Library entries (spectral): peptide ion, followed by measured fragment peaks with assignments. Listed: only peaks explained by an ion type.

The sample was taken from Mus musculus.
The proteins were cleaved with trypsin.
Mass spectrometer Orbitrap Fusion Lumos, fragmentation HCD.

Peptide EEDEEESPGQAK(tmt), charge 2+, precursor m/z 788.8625
[155.081, 1] "internal PG" | [199.071, 2] "internal ES-18" | [217.082, 5] "internal ES" | [227.066, 3] "internal ED-18" | [230.170, 8] "tag ion" | [231.097, 4] "a2" |
[241.082, 18] "b2-18" | [245.077, 20] "internal ED" | [259.092, 11] "b2" | [283.140, 3] "internal PGQ" | [346.124, 4] "a3" | [354.178, 1] "internal PGQA" |
[356.109, 20] "b3-18" | [370.124, 3] "internal EEE-18" | [374.119, 11] "b3" | [376.276, 19] "y1" | [388.135, 2] "internal EEE" | [408.742, 1] "y6(2+)" |
[447.313, 25] "y2" | [475.168, 1] "a4" | [485.151, 7] "b4-18" | [503.162, 5] "b4" | [558.344, 4] "y3-17" | [575.372, 7] "y3" |
[614.194, 2] "b5-18" | [632.393, 18] "y4" | [712.418, 3] "y5-17" | [729.445, 100] "y5" | [798.467, 2] "y6-18" | [799.450, 1] "y6-17" |
[816.477, 35] "y6" | [927.509, 5] "y7-18" | [945.520, 12] "y7" | [1056.551, 2] "y8-18" | [1074.562, 7] "y8" | [1203.602, 2] "y9" |
[1318.634, 2] "y10"
P(correct): 99%

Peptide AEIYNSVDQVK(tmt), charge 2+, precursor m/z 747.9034
[136.076, 38] "imm(Y)" | [159.113, 5] "internal SV-28" | [173.092, 30] "a2" | [174.087, 3] "internal NS-28" | [187.108, 4] "internal SV" | [201.087, 87] "b2" |
[202.082, 8] "internal NS" | [215.139, 4] "internal EI-28" | [230.170, 33] "tag ion" | [243.134, 3] "internal EI" | [244.093, 8] "internal DQ" | [249.160, 14] "internal IY-28" |
[250.119, 3] "internal YN-28" | [277.155, 8] "internal IY" | [278.114, 15] "internal YN" | [286.176, 2] "a3" | [296.160, 3] "b3-18" | [301.151, 4] "internal NSV" |
[314.171, 25] "b3" | [343.161, 4] "internal VDQ" | [347.135, 12] "internal YNS-18" | [365.145, 7] "internal YNS" | [376.276, 100] "y1" | [391.197, 3] "internal IYN" |
[416.178, 3] "internal NSVD" | [475.344, 44] "y2" | [585.391, 5] "y3-18" | [586.376, 24] "y3-17" | [603.403, 56] "y3" | [700.419, 3] "y4-18" |
[718.429, 65] "y4" | [817.497, 23] "y5" | [818.500, 23] "y5 isotope" | [904.529, 25] "y6" | [1001.551, 7] "y7-17" | [1018.572, 16] "y7" |
[1181.632, 6] "y8"
P(correct): 99%

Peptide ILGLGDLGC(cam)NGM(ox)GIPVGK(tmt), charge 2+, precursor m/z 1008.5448
[143.118, 3] "internal LG-28" | [171.113, 3] "internal LG" | [199.181, 5] "a2" | [227.175, 5] "b2" | [228.134, 2] "internal GLG" | [230.170, 11] "tag ion" |
[284.197, 9] "b3" | [286.140, 3] "internal LGD" | [332.102, 1] "internal GC(cam)N" | [341.219, 2] "internal LGLG" | [343.161, 6] "internal GLGD" | [376.276, 8] "y1" |
[433.297, 30] "y2" | [532.366, 5] "y3" | [541.335, 2] "a6" | [551.319, 2] "b6-18" | [569.329, 2] "b6" | [611.407, 2] "y4-18" |
[629.418, 100] "y4" | [742.502, 3] "y5" | [799.524, 8] "y6" | [882.560, 3] "y7-64" | [939.581, 5] "y8-64" | [1003.580, 1] "y8" |
[1053.624, 2] "y9-64" | [1213.654, 2] "y10-64" | [1214.655, 2] "y10-64 isotope" | [1270.676, 3] "y11-64"
P(correct): 99%